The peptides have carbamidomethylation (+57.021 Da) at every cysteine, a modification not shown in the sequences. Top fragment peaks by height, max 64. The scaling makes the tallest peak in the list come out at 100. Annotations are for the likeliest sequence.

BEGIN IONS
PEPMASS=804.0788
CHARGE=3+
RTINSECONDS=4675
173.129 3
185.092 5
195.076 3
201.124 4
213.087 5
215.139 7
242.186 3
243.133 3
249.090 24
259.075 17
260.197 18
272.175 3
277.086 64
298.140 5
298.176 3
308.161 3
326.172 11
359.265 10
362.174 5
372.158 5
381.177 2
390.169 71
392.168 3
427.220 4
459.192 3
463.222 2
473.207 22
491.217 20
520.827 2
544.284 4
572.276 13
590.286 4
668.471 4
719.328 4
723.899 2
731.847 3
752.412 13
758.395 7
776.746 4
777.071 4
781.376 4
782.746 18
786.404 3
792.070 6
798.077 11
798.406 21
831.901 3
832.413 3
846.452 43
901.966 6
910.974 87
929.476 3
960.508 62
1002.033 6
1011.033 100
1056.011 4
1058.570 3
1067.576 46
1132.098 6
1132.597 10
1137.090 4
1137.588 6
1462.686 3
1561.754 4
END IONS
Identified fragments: 260.197: y2 +LK | 359.265: y3 +V | 668.471: y6 +PLV | 520.827: y9^2 +SRE | 723.899: y13^2 | 752.412: y14^2 +G | 846.452: y16^2 +ST | 910.974: y17^2 +E | 960.508: y18^2 +V | 1011.033: y19^2 +T | 1067.576: y20^2 +L | 1132.098: y21^2 +E | 277.086: b2 +M[+15.9949]E | 390.169: b3 +L | 491.217: b4 +T | 590.286: b5 +V | 719.328: b6 +E | 242.186: y2-H2O | 901.966: y17-H2O^2 | 1002.033: y19-H2O^2 | 1058.570: y20-H2O^2 | 213.087: b2-CH4SO | 259.075: b2-H2O | 326.172: b3-CH4SO | 372.158: b3-H2O | 427.220: b4-CH4SO | 473.207: b4-H2O | 572.276: b5-H2O | 249.090: a2 | 362.174: a3 | 463.222: a4 | 782.746: precursor-CH4SO^3 | 798.077: precursor-H2O^3 | 798.406: precursor-NH3^3 | 173.129: internal TV-CO | 201.124: internal TV | 215.139: internal LT | 243.133: internal EL | 1132.597: y21^2+i
Shortlist:
1. M[+15.9949]ELTVESTGGYGESREPLVVLK | confident, 99%
Mods: oxidation on M1
Formula: C104H172N26O37S
Calculated mass: 2409.2097 Da
Protein: Basement membrane-specific heparan sulfate proteoglycan core protein (WBGene00099475, A0A8R1YA67)
Species: Pristionchus pacificus
Precursor neutral mass: 2409.215 Da
Order taken from the database: S7-T8, G10-E13, S14-E16, P17-V19, L21-K22

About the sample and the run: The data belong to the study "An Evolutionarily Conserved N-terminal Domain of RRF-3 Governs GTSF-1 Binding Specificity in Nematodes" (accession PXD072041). Organisms in this study: Caenorhabditis briggsae and Pristionchus pacificus. Digestion was done with trypsin. Spectra were acquired by HCD fragmentation; the instrument was Q Exactive Plus.